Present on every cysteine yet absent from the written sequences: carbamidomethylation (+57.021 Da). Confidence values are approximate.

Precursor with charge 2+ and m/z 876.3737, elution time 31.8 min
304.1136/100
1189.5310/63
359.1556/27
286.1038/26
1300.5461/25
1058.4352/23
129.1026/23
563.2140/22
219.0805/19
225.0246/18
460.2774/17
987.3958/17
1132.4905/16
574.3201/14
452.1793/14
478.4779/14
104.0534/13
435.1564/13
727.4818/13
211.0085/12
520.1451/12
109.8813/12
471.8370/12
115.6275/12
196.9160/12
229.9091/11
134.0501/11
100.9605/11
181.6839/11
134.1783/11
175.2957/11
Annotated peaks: y4 (460.28), y5 (574.32), y11 (1189.53), b3 (304.11), b4 (435.16), b5 (563.21), b3-H2O (286.10), immonium M (104.05)
Possible sequences:
1. TSDMQGDGEEQNKEAL (confidence 90%)
Chemical formula: C68H110N20O32S; Monoisotopic mass: 1750.7316 Da; Matched intensity: 44%; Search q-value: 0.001

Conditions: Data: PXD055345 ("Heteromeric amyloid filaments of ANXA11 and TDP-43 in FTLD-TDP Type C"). In terms of species, the sample is from Homo sapiens. Sarkosyl-insoluble filaments were extracted from cortex of individuals with FTLD-TDP Type C and analysed by chymotryptic peptide mass spectrometry. The aim was to identify the proteins that make up the filaments, including ANXA11 together with TDP-43. Runs are STAGE-tip peptide fractions from two individuals. Conditions of this sample: material: prefrontal cortex, sarkosyl-insoluble filament extract; clinical group: FTLD-TDP type C; extract: sarkosyl-insoluble, chymotrypsin digest; fraction: 5. The digestion used chymotrypsin. Fragmentation by HCD; spectra measured on Q Exactive Plus.